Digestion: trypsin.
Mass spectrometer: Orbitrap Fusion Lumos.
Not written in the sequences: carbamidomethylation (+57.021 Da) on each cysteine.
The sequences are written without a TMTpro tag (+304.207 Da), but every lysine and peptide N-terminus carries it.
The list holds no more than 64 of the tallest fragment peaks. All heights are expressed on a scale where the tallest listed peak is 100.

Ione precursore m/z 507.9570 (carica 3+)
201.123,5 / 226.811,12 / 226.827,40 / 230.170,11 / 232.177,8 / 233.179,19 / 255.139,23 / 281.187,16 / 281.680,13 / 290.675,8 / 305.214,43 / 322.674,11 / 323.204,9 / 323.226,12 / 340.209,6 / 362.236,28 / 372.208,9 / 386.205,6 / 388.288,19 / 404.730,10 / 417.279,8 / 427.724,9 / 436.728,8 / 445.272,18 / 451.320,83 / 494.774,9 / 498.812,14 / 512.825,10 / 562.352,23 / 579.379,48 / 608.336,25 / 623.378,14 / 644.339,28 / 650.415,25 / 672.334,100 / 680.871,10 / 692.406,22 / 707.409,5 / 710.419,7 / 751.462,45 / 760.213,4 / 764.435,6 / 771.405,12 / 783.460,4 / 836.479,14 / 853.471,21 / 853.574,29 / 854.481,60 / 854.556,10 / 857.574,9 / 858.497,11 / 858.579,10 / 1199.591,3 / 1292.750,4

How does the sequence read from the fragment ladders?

For precursor m/z 507.9570 and charge 3+: neutral mass 1520.849 Da.

y series, read from the C-terminus, starting from water plus a proton (19.018):
y1 451.320: +432.302 = K(+304.21)
y2 579.379: +128.059 = Q
y3 650.415: +71.036 = A
y4 751.462: +101.047 = T
From: last y ion; to: whole peptide (MH+); difference: 770.39 = a gap (residues unknown)

The b series is read from the N-terminus and starts from a proton (1.007):
b1 362.236: +361.229 = G with the terminal +304.21
b3 672.334: +310.098 = perhaps M(+15.99) + Y (order unknown)
b4 771.405: +99.071 = V

The steps fix G[310.098 Da]VTAQK, where a mass stands for residues that they leave open.

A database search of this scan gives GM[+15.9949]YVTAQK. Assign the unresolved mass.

310.098: M[+15.9949]Y, 310.099 by calculation
The whole peptide comes to 1520.852 Da, against 1520.849 measured.

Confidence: very high
Annotation:
m/z 201.123: int VT
m/z 281.680: y(2)-NH3 2+
m/z 305.214: tag ion
m/z 362.236: b(1)
m/z 445.272: b(2)-CH4SO
m/z 451.320: y(1)
m/z 562.352: y(2)-NH3
m/z 579.379: y(2)
m/z 608.336: b(3)-CH4SO
m/z 644.339: a(3)
m/z 650.415: y(3)
m/z 672.334: b(3)
m/z 707.409: b(4)-CH4SO
m/z 751.462: y(4)
m/z 771.405: b(4)